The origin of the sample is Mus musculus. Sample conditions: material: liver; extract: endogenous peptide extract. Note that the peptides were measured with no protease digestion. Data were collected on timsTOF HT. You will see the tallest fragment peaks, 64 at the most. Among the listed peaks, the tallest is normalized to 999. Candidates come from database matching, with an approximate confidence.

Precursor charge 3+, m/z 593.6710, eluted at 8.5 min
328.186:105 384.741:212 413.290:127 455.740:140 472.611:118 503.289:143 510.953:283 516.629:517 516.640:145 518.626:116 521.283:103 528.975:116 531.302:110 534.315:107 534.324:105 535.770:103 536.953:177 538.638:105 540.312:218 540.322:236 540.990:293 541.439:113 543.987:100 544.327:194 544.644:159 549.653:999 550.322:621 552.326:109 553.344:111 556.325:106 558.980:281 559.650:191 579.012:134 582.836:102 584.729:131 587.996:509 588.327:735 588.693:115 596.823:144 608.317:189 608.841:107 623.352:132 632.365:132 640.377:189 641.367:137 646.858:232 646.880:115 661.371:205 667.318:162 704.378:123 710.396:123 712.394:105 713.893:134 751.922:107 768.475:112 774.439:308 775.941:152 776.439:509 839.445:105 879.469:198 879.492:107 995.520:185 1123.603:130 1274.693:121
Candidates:
1. NIKNVAKTANKDHLVN, 90%
Modified residues: none; Chemical formula: C76H131N25O24; Theoretical neutral mass: 1777.9799 Da; Bond coverage: 7 of 15; Neutral mass: 1777.991 Da; Order taken from the database: N1-I2, N4-A6, N10-L14, V15-N16
Assignments:
328.186: y3-NH3
384.741: b7++
455.740: y8++
582.836: b11-H2O++
587.996: precursor-NH3+++
588.327: precursor-NH3+++ iso1
596.823: y11-H2O++
623.352: b6-NH3
640.377: b6
646.858: y12-NH3++
712.394: y13++
768.475: b7
774.439: b14++
776.439: y14++
839.445: y7